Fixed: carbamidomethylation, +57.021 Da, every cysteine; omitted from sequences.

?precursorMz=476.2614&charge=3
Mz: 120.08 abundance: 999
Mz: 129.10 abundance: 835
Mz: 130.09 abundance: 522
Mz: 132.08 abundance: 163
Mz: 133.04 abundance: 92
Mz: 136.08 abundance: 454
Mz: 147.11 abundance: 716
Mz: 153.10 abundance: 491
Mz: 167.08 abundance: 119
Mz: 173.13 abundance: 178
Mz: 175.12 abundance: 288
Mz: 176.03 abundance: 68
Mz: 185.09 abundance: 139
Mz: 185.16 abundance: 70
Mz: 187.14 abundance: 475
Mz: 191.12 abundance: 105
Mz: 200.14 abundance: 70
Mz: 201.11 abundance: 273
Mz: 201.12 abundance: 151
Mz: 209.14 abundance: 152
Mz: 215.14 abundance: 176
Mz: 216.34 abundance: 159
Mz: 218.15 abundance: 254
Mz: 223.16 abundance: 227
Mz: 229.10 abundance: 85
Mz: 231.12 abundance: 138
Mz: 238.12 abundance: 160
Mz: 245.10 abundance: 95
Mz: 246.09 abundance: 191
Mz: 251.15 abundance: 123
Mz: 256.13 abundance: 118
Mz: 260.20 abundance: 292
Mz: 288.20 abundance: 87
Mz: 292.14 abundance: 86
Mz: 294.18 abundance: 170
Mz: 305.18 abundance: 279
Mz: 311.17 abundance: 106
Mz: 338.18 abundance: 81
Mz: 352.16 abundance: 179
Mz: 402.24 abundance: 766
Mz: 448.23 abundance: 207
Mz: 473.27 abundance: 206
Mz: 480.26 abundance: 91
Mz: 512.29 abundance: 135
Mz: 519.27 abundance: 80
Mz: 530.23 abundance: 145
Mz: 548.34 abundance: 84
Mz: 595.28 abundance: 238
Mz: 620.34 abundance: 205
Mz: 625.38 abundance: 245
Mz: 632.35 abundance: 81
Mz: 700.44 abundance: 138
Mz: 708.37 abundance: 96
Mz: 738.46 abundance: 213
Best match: DKHVDIVFAPSAK
Probability correct: 99%
Lower-ranked matches: none close
Precursor mass error: +0.5 ppm
Intensity explained: 48%
Backbone bonds with an ion: 9 of 12
Protein's organism: Proteus mirabilis
Measured neutral mass: 1425.762 Da
Residues whose order the peaks leave open: D1-V4
Assigned peaks:
147.11,y1
218.15,y2
305.18,y3
402.24,y4
473.27,y5
620.34,y6
480.26,b4
595.28,b5
708.37,b6
129.10,y1-H2O
130.09,y1-NH3
200.14,y2-H2O
201.12,y2-NH3
238.12,internal-APS-H2O
256.13,internal-APS
352.16,internal-HVD
120.08,F immonium

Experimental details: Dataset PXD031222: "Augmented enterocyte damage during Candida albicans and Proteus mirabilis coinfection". Species listed for the study: Candida albicans and Proteus mirabilis HI4320. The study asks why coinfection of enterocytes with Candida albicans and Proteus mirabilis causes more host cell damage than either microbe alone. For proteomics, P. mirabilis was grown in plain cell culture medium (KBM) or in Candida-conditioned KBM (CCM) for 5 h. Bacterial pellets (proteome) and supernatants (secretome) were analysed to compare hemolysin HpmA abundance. Recorded for this sample: strain: HI4320; medium: KBM cell culture medium; treatment: none (unconditioned medium); time: 5 h. Digestion protease: trypsin. Instrument: Q Exactive HF.